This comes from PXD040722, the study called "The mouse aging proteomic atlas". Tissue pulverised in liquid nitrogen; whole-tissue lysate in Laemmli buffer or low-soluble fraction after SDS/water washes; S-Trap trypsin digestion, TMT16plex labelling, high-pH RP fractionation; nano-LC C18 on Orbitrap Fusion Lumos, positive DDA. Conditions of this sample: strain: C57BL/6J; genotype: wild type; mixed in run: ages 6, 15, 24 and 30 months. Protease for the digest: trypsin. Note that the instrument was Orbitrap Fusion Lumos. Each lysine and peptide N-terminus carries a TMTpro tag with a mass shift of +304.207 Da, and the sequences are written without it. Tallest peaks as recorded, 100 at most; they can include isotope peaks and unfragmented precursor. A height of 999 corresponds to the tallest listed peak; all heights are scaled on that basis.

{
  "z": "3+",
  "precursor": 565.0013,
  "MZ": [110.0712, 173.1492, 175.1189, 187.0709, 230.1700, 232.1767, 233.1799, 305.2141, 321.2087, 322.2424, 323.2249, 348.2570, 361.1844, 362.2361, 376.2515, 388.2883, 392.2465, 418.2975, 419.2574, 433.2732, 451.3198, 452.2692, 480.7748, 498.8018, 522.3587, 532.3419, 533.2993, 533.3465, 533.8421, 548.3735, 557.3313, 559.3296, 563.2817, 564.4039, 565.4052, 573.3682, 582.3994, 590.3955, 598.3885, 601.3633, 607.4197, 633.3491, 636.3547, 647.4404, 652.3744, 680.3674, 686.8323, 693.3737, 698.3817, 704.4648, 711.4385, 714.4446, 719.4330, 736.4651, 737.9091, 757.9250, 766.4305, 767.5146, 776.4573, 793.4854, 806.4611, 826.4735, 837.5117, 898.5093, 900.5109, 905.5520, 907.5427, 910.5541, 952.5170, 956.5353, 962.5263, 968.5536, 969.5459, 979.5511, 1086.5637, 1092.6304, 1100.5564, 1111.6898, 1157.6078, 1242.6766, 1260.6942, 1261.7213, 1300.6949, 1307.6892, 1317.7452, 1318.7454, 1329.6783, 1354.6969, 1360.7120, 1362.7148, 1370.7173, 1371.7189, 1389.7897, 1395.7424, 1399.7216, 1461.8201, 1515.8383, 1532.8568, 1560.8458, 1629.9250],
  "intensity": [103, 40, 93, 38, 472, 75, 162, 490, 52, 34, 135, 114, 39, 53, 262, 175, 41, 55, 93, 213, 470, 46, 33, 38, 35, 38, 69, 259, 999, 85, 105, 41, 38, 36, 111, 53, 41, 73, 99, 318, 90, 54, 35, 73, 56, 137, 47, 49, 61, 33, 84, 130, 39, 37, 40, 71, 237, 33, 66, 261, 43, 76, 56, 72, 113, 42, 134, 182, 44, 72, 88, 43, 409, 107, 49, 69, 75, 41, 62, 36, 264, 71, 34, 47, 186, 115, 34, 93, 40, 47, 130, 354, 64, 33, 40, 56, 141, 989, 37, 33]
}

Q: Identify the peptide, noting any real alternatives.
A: AGPALGEGERK, 99%

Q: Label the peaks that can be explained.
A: [(451.3198, "y1"), (607.4197, "y2"), (736.4651, "y3"), (793.4854, "y4"), (979.5511, "y6"), (1092.6304, "y7"), (1317.7452, "y10"), (376.2515, "b1"), (433.2732, "b2"), (601.3633, "b4"), (714.4446, "b5"), (900.5109, "b7"), (1242.6766, "b10"), (590.3955, "y2-NH3"), (719.4330, "y3-NH3"), (776.4573, "y4-NH3"), (962.5263, "y6-NH3"), (348.2570, "a1"), (573.3682, "a4"), (559.3296, "parent-NH3 3+"), (305.2141, "tag ion"), (1318.7454, "y10 M+1")]

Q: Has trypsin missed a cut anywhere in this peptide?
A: 1 missed, following R10.

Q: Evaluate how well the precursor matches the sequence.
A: The calculated m/z is 565.0011, so the error is +0.3 ppm.

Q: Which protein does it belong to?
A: Serrate RNA effector molecule homolog (Srrt, Q99MR6), residues 291 to 301.